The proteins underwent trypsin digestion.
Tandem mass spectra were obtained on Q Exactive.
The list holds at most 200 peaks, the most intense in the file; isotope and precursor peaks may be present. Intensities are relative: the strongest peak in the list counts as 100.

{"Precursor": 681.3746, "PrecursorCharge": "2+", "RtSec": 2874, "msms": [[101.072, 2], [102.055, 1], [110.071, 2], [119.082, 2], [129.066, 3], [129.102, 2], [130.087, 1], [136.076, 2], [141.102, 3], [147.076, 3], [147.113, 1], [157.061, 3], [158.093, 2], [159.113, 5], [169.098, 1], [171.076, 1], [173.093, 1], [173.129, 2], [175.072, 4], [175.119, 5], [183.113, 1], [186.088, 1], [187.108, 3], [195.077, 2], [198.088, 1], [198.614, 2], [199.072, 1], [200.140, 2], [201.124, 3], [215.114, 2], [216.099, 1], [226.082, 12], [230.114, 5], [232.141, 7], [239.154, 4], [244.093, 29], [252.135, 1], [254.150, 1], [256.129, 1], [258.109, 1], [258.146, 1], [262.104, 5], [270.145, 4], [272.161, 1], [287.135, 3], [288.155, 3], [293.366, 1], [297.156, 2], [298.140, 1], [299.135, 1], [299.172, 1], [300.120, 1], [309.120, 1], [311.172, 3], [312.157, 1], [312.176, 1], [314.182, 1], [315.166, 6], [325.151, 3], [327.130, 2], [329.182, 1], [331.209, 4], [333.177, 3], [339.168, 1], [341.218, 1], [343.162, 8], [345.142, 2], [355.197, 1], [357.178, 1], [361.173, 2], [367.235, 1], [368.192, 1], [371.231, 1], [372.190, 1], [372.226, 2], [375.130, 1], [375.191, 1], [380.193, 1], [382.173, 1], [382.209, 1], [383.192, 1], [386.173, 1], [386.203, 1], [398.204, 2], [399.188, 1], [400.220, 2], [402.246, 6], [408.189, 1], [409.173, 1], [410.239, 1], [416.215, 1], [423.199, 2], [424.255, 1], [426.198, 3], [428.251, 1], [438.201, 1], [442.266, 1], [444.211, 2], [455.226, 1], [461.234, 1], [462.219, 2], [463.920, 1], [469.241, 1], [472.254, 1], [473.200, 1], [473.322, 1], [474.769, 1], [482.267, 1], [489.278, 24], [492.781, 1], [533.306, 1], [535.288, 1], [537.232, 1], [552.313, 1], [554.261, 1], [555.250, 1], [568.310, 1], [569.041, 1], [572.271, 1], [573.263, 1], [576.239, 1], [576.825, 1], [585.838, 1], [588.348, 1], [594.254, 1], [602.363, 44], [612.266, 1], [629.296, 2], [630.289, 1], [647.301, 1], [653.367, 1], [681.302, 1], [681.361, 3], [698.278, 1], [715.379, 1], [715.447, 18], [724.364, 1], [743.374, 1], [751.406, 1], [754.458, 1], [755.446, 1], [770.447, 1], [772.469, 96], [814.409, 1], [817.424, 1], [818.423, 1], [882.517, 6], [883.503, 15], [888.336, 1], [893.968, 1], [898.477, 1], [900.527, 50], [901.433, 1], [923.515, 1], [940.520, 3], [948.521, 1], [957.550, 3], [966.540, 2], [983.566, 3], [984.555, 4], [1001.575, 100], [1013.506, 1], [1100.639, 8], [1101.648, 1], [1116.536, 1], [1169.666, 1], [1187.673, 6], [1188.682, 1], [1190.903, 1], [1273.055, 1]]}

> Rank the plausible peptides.
1. SSSVTQGIISAVGR | secure, 99%

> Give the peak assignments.
175.119 = y1 | 232.141 = y2 | 331.209 = y3 | 402.246 = y4 | 489.278 = y5 | 602.363 = y6 | 715.447 = y7 | 772.469 = y8 | 900.527 = y9 | 1001.575 = y10 | 1100.639 = y11 | 1187.673 = y12 | 175.072 = b2 | 262.104 = b3 | 361.173 = b4 | 462.219 = b5 | 647.301 = b7 | 158.093 = y1-NH3 | 215.114 = y2-NH3 | 314.182 = y3-NH3 | 472.254 = y5-NH3 | 754.458 = y8-H2O | 755.446 = y8-NH3 | 882.517 = y9-H2O | 883.503 = y9-NH3 | 983.566 = y10-H2O | 984.555 = y10-NH3 | 492.781 = y10-NH3++ | 1169.666 = y12-H2O | 157.061 = b2-H2O | 244.093 = b3-H2O | 343.162 = b4-H2O | 444.211 = b5-H2O | 572.271 = b6-H2O | 629.296 = b7-H2O | 147.076 = a2 | 333.177 = a4 | 159.113 = int SV-CO | 169.098 = int SV-H2O | 173.129 = int VT-CO | 183.113 = int VT-H2O | 186.088 = int QG | 187.108 = int SV | 201.124 = int VT | 230.114 = int TQ | 254.150 = int ISA-H2O | 258.146 = int SAV | 270.145 = int SVT-H2O | 272.161 = int ISA | 287.135 = int TQG | 288.155 = int SVT | 299.172 = int QGI | 311.172 = int VTQ-H2O | 315.166 = int SAVG | 329.182 = int VTQ | 371.231 = int GIIS | 386.203 = int VTQG | 400.220 = int TQGI | 416.215 = int SVTQ | 101.072 = Imm-Q | 312.176 = int VTQ-H2O 13C | 1101.648 = y11 13C | 1188.682 = y12 13C

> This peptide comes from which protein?
Do family serine endopeptidase (FUT82_02860, A0A0B7GXS8, Treponema phagedenis), residues 213 to 226.

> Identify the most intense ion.
m/z 1001.575: y10, the last 10 residues (TQGIISAVGR), charge 1+.

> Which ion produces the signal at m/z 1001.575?
m/z 1001.575 corresponds to y10, i.e. the last 10 residues (TQGIISAVGR), charge 1+.

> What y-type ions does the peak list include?
y1, y2, y3, y4, y5, y6, y7, y8, y9, y10, y11 and y12.